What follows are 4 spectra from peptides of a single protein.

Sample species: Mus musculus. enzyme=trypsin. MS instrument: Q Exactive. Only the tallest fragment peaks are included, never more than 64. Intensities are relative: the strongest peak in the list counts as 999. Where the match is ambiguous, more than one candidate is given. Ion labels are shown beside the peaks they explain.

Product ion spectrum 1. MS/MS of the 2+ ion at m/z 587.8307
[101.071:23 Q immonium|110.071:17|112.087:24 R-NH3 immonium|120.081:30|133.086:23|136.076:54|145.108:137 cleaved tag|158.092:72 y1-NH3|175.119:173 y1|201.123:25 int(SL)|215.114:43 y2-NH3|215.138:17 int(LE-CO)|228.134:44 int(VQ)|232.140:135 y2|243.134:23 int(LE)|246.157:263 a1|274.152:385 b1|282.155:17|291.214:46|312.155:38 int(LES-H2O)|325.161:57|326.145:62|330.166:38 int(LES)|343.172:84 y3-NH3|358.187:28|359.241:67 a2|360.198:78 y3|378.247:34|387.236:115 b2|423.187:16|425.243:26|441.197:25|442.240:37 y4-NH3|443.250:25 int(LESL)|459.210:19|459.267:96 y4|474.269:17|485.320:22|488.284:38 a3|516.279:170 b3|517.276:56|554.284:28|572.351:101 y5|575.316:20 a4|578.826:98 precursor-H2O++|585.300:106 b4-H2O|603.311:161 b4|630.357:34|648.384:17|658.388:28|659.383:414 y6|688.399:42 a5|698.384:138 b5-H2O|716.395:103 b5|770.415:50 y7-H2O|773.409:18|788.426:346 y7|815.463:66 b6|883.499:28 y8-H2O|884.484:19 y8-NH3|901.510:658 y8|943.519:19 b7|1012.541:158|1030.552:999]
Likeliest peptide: (+144.10)-ELESLVQGR [high]

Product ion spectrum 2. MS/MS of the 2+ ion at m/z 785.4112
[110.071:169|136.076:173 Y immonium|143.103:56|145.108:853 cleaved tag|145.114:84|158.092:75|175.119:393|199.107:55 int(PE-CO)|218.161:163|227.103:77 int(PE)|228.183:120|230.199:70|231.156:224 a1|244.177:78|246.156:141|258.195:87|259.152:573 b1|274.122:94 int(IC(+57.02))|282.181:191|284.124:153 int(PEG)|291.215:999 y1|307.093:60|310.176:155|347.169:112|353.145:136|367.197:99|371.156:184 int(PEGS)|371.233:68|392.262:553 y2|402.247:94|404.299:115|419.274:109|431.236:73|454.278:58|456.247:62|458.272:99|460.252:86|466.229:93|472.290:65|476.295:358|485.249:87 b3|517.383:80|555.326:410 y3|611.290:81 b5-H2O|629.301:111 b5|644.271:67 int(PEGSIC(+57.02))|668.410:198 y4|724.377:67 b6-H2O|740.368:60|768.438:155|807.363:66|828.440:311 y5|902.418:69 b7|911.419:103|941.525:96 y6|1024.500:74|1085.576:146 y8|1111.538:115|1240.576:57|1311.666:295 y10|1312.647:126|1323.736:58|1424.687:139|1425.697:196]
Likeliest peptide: (+144.10)-NPEGSIC(+57.02)LYTK(+144.10) [high]

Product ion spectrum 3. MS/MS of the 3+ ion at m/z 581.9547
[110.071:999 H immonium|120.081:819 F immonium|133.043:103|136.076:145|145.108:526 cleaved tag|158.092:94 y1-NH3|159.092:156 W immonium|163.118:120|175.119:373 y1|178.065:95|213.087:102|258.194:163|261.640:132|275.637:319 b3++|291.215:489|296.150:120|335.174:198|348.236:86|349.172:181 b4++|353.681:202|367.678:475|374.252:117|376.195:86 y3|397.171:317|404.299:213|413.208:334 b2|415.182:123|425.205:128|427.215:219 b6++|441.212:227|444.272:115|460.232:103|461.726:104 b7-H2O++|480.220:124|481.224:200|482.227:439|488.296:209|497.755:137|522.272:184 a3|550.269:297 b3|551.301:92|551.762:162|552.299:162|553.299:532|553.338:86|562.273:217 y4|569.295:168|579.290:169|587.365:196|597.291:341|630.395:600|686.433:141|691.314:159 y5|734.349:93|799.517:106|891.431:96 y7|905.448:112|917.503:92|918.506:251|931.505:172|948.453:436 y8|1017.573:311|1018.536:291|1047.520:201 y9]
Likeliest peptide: (+144.10)-MHHFVGSLEWNSR [high]

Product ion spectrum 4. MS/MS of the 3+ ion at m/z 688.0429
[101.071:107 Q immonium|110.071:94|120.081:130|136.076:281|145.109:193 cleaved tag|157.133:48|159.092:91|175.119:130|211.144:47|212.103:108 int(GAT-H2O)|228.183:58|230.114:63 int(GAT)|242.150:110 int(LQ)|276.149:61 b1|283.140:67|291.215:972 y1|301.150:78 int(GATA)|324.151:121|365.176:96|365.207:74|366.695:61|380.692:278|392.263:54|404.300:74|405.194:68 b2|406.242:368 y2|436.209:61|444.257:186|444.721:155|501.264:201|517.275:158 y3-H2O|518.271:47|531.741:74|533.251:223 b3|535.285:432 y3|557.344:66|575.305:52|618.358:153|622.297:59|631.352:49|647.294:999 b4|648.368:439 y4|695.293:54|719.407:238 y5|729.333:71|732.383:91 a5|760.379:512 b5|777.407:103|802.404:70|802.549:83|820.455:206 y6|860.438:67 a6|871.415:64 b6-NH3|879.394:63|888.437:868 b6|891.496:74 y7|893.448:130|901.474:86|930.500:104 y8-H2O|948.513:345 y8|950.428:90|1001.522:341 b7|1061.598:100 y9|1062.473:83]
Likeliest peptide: (+144.10)-MEQNLQLLGATAIEDK(+144.10) [high]

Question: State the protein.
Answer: Phospholipid-transporting ATPase IK (Atp8b3, Q6UQ17).

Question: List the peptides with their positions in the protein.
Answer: MHHFVGSLEWNSR (225-237), ELESLVQGR (460-468), NPEGSICLYTK (558-568), MEQNLQLLGATAIEDK (643-658).

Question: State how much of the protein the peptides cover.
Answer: 4%, that is 49 of 1335 residues.